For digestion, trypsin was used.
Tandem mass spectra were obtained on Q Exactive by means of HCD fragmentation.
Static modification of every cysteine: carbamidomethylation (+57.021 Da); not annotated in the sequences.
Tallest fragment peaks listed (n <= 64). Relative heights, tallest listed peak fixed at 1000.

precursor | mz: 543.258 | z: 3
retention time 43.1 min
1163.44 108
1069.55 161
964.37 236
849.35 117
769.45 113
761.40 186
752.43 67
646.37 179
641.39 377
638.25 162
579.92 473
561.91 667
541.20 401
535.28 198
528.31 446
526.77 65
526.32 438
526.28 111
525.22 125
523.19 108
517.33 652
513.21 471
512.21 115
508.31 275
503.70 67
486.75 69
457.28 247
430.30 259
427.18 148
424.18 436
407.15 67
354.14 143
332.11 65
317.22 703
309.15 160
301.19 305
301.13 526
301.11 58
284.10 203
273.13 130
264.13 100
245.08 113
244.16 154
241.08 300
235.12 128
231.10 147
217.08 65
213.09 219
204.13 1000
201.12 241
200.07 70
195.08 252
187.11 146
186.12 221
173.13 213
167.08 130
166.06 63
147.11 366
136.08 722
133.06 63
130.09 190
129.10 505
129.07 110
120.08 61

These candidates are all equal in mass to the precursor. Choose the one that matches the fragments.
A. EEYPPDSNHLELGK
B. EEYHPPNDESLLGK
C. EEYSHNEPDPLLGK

Answer: B (EEYHPPNDESLLGK). Counting the matched b and y ions gives 3 for A, 10 for B and 4 for C.

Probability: 0.99
Peak identities:
y1	147.11
y2	204.13
y3	317.22
y4	430.30
y5	517.33
y6	646.37
y7	761.40
y9++	486.75
y10	1069.55
y10++	535.28
y1-H2O	129.10
y1-NH3	130.09
y2-H2O	186.12
y2-NH3	187.11
b2-H2O	241.08
b4-H2O	541.20
b5-H2O	638.25
b7-H2O	849.35
b8-H2O	964.37
a2	231.10
int. SL-CO	173.13
int. SL	201.12
int. ES	217.08
int. HP	235.12
int. DE	245.08
int. YH-CO	273.13
int. YH	301.13
int. PPN	309.15
int. DES	332.11
int. PPND	424.18
imm. Y	136.08